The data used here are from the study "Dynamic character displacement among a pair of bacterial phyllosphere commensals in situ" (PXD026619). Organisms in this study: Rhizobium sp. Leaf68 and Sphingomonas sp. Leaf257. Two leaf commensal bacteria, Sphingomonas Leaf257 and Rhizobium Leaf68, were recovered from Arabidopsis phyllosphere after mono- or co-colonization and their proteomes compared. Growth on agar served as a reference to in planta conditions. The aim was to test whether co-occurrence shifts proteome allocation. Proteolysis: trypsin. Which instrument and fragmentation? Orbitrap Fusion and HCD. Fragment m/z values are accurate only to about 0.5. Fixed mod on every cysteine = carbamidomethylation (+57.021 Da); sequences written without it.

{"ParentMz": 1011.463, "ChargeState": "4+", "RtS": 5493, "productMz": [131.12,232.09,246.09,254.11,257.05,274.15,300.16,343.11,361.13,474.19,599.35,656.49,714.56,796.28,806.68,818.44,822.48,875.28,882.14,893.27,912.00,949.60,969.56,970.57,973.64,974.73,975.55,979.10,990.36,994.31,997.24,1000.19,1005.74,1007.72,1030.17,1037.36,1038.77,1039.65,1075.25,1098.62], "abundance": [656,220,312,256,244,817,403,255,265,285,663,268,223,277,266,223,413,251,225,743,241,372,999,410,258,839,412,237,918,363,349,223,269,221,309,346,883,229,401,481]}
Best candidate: ICAEFEAIEREAGSDAAFQYTAWDRADPSGEPGGGGVR
Est. probability: 0.85
Lower-ranked matches: ICAEFEAIEREAGSDAAFQYTAWDRADPSGEPGGGVGR (confidence 0.05)
The peaks leave doubt about the order of one residue pair.
Modifications: only the fixed ones
Formula: C173H256N50O61S
Theoretical neutral mass: 4041.8188 Da
Intensity explained: 47%
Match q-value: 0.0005
Measured neutral mass: 4041.823 Da
Explained peaks (top candidate):
- y11, 969.56
- y20^2, 1038.77
- y19^2, 974.73
- b2 or y2, 274.15
- y7, 599.35
- y32^3, 1098.62
- y11 iso1, 970.57
- y7^2, 300.16
- y31^3, 1075.25
- y29^3, 994.31
- y30^3, 1037.36
- a2, 246.09
- b4, 474.19
- y14^2, 656.49